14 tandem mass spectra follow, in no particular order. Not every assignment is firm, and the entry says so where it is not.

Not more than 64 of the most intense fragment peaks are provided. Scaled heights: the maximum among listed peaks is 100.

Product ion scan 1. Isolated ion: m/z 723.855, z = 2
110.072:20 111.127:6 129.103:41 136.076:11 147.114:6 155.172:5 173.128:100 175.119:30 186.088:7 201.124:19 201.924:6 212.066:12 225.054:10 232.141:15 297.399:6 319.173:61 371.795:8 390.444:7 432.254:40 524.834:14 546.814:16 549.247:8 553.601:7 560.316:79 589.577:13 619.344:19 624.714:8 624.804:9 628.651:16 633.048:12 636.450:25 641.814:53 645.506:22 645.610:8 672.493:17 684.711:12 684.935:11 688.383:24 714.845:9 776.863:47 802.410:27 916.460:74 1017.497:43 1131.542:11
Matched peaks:
y1+: 175.12
y2+: 232.14
y3+: 319.17
y4+: 432.25
y6+: 560.32
y7+: 688.38
y8+: 802.41
y9+: 916.46
y10+: 1017.50
y11+: 1131.54
b2+: 201.12
a2+: 173.13
prec-NH3++: 714.85
internal-QG: 186.09
Likeliest peptide: SINNTNNQGALSGR isolated at M+1 65% or SIN(+0.98)NTNNQGALSGR 20%

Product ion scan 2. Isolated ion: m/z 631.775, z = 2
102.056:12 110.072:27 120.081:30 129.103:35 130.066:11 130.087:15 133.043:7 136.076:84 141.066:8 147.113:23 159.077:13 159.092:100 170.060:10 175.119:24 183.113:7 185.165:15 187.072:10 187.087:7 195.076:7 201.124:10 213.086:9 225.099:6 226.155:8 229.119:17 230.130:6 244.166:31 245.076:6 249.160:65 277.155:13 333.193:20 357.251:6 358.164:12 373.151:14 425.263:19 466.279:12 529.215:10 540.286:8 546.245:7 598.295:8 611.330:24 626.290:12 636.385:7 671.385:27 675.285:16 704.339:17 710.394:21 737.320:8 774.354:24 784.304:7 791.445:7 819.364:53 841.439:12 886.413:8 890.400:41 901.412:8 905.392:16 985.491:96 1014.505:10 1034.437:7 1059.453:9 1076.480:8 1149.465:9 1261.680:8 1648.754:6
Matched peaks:
y1+: 147.11
y2+: 333.19
y6+: 704.34
y7+: 819.36
y8+: 890.40
y9+: 1076.48
b2+: 187.07
b3+: 373.15
y1-H2O+: 129.10
y1-NH3+: 130.09
y9-NH3+: 1059.45
a2+: 159.08
E immonium: 102.06
W immonium: 159.09
Likeliest peptide: GEWAN(+0.98)GNAEWK 99%

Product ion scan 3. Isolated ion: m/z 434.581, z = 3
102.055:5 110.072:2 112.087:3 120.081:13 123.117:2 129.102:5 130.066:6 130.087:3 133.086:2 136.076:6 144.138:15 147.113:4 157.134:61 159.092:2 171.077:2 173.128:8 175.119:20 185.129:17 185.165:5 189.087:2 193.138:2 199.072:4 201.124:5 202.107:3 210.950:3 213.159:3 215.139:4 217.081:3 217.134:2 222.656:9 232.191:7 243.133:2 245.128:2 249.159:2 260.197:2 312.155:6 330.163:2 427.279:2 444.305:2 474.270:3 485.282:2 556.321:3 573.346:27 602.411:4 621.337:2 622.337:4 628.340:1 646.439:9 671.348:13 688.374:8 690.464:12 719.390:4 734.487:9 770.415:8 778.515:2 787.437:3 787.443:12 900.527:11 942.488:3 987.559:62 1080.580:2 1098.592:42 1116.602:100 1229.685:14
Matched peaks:
y1+: 175.12
y3+: 444.31
y3++: 222.66
y4+: 573.35
y5+: 688.37
y6+: 787.44
y7+: 900.53
y8+: 987.56
y9+: 1116.60
y10+: 1229.69
b2+: 185.13
y3-NH3+: 427.28
y4-NH3+: 556.32
y5-NH3+: 671.35
y6-NH3+: 770.42
y8-H2O++: 485.28
y9-H2O+: 1098.59
a2+: 157.13
internal-SL-CO: 173.13
internal-LV-CO: 185.17
internal-ES-CO: 189.09
internal-ES-H2O: 199.07
internal-SL: 201.12
internal-LV: 213.16
internal-LE-CO: 215.14
internal-ES: 217.08
internal-LE: 243.13
internal-LES-H2O: 312.16
internal-LES: 330.16
E immonium: 102.06
R-NH3 immonium: 112.09
Likeliest peptide: ALESLVDELRR isolated at M+1 99%

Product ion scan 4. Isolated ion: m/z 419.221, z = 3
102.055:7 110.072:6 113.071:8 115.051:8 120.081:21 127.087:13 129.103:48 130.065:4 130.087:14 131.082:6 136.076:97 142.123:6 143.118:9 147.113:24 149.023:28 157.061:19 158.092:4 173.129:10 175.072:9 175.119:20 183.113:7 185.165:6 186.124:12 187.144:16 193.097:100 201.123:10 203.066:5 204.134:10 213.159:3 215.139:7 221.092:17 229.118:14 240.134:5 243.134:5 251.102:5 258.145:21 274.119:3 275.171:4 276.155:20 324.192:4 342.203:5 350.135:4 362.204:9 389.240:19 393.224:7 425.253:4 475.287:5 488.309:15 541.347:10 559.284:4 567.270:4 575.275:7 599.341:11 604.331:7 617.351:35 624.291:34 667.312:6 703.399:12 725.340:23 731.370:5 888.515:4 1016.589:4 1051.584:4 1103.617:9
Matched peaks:
y1+: 147.11
y2+: 204.13
y3+: 275.17
y4+: 362.20
y5+: 475.29
y6+: 604.33
y7+: 703.40
y9+: 888.52
y10+: 1051.58
b2+: 203.07
y1-H2O+: 129.10
y1-NH3+: 130.09
y2-H2O+: 186.12
y3-NH3+: 258.15
a2+: 175.07
internal-VEL-H2O: 324.19
internal-VEL: 342.20
E immonium: 102.06
Y immonium: 136.08
Likeliest peptide: SDYGKVELSAGK isolated at M+2 99%

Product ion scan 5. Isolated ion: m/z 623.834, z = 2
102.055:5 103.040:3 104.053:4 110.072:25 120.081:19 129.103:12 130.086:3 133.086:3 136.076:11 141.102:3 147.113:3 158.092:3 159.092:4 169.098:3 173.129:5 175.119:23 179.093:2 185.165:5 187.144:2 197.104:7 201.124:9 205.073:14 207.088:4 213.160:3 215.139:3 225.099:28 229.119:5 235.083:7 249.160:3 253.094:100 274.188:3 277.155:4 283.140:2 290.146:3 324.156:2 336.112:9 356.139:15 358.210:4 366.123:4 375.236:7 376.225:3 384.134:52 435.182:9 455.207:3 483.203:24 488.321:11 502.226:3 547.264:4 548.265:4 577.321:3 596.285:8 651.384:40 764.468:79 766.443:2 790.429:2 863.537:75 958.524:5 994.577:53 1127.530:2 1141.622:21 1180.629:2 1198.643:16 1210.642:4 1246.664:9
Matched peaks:
y1+: 175.12
y2+: 274.19
y3+: 375.24
y4+: 488.32
y5+: 651.38
y6+: 764.47
y7+: 863.54
y8+: 994.58
b2+: 253.09
b3+: 384.13
b4+: 483.20
b5+: 596.29
y1-NH3+: 158.09
y3-NH3+: 358.21
b2-H2O+: 235.08
b3-H2O+: 366.12
a2+: 225.10
a3+: 356.14
a4+: 455.21
prec+: 1246.66
internal-TV-CO: 173.13
internal-VL-CO: 185.17
internal-IT-CO: 187.14
internal-TV: 201.12
internal-VL: 213.16
internal-IT: 215.14
internal-LY-CO: 249.16
internal-LY: 277.16
internal-VLY: 376.23
M immonium: 104.05
H immonium: 110.07
Y immonium: 136.08
Likeliest peptide: (+27.99)-SHMVLYITVR 70% or S(+27.99)HMVLYITVR 15%

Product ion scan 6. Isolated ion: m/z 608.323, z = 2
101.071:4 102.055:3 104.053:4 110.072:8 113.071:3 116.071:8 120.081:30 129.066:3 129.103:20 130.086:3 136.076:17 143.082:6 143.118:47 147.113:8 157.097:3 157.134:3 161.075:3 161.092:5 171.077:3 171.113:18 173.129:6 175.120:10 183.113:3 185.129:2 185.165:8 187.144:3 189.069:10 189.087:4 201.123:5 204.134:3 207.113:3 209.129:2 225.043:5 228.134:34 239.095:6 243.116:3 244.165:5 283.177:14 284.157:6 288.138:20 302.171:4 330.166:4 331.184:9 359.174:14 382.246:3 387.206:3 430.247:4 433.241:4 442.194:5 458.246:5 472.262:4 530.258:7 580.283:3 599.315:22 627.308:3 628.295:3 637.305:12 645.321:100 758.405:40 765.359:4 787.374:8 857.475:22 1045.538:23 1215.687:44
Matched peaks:
y1+: 147.11
y2+: 204.13
y4+: 433.24
y6+: 645.32
y7+: 758.41
y8+: 857.48
y10+: 1045.54
b2+: 171.11
b3+: 228.13
b4+: 359.17
b5+: 458.25
y1-H2O+: 129.10
y1-NH3+: 130.09
y5-H2O+: 530.26
y6-H2O+: 627.31
y6-NH3+: 628.30
a2+: 143.12
a5+: 430.25
prec-H2O++: 599.32
internal-VG: 157.10
internal-GM-CO: 161.08
internal-GM: 189.07
internal-VGM: 288.14
internal-VGMV: 387.21
internal-PS(+27.99)TQ: 442.19
Q immonium: 101.07
M immonium: 104.05
Likeliest peptide: AVGMVIPS(+27.99)TQGK 85%

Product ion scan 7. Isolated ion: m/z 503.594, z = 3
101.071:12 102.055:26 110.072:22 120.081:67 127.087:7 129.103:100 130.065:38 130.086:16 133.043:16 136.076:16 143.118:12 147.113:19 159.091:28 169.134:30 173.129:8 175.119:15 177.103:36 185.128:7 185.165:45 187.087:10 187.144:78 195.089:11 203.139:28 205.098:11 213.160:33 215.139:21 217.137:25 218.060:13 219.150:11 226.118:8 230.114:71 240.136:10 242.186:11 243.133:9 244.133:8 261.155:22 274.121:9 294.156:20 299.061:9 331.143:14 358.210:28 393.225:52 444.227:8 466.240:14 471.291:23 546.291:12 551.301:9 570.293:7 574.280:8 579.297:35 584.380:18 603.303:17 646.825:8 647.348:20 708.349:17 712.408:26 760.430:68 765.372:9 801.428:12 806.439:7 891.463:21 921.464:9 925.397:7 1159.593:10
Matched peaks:
y2+: 230.11
y3+: 358.21
y4+: 471.29
y5+: 584.38
y7+: 801.43
b2+: 195.09
b3+: 294.16
b4+: 393.23
b5+: 579.30
b6+: 708.35
b7+: 765.37
b8+: 925.40
internal-GC(+57.02)L: 331.14
internal-GC(+57.02)LL: 444.23
E immonium: 102.06
H immonium: 110.07
C(cam) immonium: 133.04
W immonium: 159.09
Likeliest peptide: HGVVWEGC(+57.02)LLKPN 99%

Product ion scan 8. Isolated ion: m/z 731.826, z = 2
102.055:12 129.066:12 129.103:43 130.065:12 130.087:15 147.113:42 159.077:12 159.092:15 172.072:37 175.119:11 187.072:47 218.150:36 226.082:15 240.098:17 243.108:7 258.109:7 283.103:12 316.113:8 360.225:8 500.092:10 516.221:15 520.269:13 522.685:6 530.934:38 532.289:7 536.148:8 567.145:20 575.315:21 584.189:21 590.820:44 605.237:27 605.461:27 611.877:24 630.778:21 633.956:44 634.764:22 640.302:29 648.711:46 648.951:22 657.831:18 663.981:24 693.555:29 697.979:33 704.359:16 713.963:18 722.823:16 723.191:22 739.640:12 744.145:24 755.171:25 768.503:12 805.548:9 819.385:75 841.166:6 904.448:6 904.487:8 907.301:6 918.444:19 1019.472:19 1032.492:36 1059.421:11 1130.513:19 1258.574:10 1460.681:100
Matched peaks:
y1+: 147.11
y2+: 218.15
y4+: 532.29
y7+: 904.45
y8+: 1019.47
b2+: 187.07
b3+: 316.11
b9+: 1059.42
y1-H2O+: 129.10
y1-NH3+: 130.09
y9-NH3+: 1130.51
y10-H2O+: 1258.57
a2+: 159.08
prec-H2O++: 722.82
E immonium: 102.06
W immonium: 159.09
Likeliest peptide: GEEQN(+0.98)EKDQWAK 98%

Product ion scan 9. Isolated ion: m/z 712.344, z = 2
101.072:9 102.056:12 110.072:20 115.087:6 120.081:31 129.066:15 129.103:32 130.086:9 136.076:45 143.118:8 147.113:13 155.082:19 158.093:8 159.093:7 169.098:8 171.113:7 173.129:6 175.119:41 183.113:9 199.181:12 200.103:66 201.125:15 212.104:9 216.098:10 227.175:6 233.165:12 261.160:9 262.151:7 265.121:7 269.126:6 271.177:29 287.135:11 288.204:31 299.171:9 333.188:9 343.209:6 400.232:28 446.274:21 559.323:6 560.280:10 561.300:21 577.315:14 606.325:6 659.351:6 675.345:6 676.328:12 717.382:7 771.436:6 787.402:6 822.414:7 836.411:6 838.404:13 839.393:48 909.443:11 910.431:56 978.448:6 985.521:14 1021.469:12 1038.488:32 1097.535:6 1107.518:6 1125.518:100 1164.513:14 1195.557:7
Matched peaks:
y1+: 175.12
y2+: 262.15
y3+: 333.19
y4+: 446.27
y5+: 561.30
y6+: 676.33
y7+: 839.39
y8+: 910.43
y9+: 1038.49
y10+: 1125.52
b2+: 129.07
b3+: 200.10
b4+: 299.17
y1-NH3+: 158.09
y9-NH3+: 1021.47
y10-H2O+: 1107.52
a2+: 101.07
a4+: 271.18
internal-AV-CO: 143.12
internal-AV: 171.11
internal-SQ: 216.10
internal-SQA-H2O: 269.13
internal-SQA: 287.14
Y immonium: 136.08
Likeliest peptide: AGAVSQAYN(+0.98)DLASR 99%

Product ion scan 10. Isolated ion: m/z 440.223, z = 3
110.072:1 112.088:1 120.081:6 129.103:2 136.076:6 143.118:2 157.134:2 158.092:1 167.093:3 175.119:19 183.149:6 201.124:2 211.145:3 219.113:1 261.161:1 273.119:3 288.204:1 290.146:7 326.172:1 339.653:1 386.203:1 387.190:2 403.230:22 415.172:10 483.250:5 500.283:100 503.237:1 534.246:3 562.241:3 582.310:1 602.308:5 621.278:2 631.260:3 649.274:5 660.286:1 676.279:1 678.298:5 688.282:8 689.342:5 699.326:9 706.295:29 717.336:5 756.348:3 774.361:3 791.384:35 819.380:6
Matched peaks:
y1+: 175.12
y2+: 290.15
y3+: 403.23
y4+: 500.28
b3+: 415.17
b4+: 562.24
b5+: 649.27
b6+: 706.30
b7+: 819.38
y1-NH3+: 158.09
y2-NH3+: 273.12
y3-NH3+: 386.20
b5-H2O+: 631.26
b6-H2O+: 688.28
a4+: 534.25
a5+: 621.28
a6+: 678.30
a7+: 791.38
internal-IP-CO: 183.15
internal-IP: 211.15
internal-PLD: 326.17
H immonium: 110.07
R-NH3 immonium: 112.09
F immonium: 120.08
Y immonium: 136.08
Likeliest peptide: (+57.02)-GYHFSGIPLDR 45% or GYH(+57.02)FSGIPLDR 30%

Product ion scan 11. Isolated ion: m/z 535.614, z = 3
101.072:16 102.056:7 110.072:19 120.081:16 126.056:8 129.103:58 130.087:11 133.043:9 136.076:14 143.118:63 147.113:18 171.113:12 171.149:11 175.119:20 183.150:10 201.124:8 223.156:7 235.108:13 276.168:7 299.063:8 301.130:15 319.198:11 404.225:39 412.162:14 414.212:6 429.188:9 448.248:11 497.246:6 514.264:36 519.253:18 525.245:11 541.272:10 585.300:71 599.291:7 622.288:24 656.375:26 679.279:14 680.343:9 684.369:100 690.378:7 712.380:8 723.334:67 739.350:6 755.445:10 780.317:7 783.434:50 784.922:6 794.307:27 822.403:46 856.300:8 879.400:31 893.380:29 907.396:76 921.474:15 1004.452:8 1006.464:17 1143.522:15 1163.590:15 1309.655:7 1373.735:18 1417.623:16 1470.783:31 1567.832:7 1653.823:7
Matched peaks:
y1+: 147.11
y3+: 319.20
y5+: 622.29
y6+: 723.33
y7+: 822.40
y8+: 921.47
b4+: 514.26
b5+: 585.30
b6+: 684.37
b7+: 783.43
y1-H2O+: 129.10
y1-NH3+: 130.09
y2-NH3+: 201.12
a6+: 656.38
a7+: 755.45
E immonium: 102.06
Likeliest peptide: RELDAVVVTC(+71.04)ETAK 75%

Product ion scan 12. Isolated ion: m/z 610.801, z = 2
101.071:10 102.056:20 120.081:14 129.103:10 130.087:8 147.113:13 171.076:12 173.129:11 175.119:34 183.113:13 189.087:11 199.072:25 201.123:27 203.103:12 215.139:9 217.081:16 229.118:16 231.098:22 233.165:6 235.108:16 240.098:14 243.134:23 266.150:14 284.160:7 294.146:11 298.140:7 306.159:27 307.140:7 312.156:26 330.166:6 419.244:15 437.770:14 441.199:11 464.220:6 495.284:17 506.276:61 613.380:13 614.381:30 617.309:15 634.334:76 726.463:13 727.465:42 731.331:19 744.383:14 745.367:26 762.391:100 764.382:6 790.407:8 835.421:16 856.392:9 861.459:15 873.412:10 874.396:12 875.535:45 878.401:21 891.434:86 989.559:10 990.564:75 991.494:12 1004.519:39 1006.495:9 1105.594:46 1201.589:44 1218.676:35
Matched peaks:
y1+: 147.11
y2+: 307.14
y7+: 790.41
y8+: 861.46
y1-H2O+: 129.10
y1-NH3+: 130.09
E immonium: 102.06
Likeliest peptide: ADTAAAAVLEC(+57.02)K isolated at M+1 30% or LSDDELELMR 20%

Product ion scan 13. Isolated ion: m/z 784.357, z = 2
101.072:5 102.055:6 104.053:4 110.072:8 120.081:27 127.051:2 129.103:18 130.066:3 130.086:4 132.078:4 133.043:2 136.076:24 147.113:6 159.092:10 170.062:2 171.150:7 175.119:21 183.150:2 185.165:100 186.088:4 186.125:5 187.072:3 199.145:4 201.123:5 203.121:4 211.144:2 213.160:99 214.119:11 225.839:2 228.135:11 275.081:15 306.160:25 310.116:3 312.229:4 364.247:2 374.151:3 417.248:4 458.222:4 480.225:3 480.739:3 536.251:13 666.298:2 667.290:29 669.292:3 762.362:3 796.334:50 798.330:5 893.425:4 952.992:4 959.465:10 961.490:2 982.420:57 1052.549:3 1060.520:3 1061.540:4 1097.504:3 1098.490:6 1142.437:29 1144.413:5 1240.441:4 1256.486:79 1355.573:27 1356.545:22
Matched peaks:
y1+: 175.12
y2+: 306.16
y4+: 536.25
y5+: 667.29
y6+: 796.33
y7+: 982.42
y8+: 1142.44
y9+: 1256.49
b2+: 213.16
b3+: 312.23
a2+: 185.17
internal-VV-CO: 171.15
internal-VN-CO: 186.13
internal-VV: 199.15
internal-VN: 214.12
internal-NC(+57.02): 275.08
internal-VNC(+57.02): 374.15
E immonium: 102.06
M immonium: 104.05
C(cam) immonium: 133.04
W immonium: 159.09
Likeliest peptide: IVVNC(+57.02)WEMSE(+14.02)MR 90%

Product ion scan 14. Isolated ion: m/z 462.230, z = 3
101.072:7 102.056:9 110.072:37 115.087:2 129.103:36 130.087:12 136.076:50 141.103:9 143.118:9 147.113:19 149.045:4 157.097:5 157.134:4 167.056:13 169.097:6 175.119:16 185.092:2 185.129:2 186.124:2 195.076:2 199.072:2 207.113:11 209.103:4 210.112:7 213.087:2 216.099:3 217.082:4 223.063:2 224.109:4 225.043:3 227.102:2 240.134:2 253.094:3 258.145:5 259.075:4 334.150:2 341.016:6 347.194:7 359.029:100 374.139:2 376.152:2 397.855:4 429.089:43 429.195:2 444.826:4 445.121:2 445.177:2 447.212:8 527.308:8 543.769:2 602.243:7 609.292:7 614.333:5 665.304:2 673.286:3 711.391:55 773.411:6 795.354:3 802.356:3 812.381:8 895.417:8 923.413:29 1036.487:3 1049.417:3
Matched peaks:
y1+: 175.12
y4+: 527.31
y5+: 614.33
y6+: 711.39
y9++: 543.77
b2+: 169.10
b4+: 445.18
b6+: 673.29
y6-H2O++: 347.19
b6-CH4SO+: 609.29
a2+: 141.10
internal-PEM(+15.99): 374.14
internal-M(+15.99)LD: 376.15
E immonium: 102.06
H immonium: 110.07
Likeliest peptide: APEM(+15.99)LDPSSHKR isolated at M+1 99%

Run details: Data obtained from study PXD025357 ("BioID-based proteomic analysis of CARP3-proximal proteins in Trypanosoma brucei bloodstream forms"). Sample organism: Trypanosoma brucei. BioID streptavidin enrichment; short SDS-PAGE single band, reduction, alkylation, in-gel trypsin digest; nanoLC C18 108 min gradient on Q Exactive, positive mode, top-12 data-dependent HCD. For digestion, trypsin was used. The peptides were measured on Q Exactive. The peak lists were processed by MaxQuant, which moves fragments of known charge to their 1+ m/z.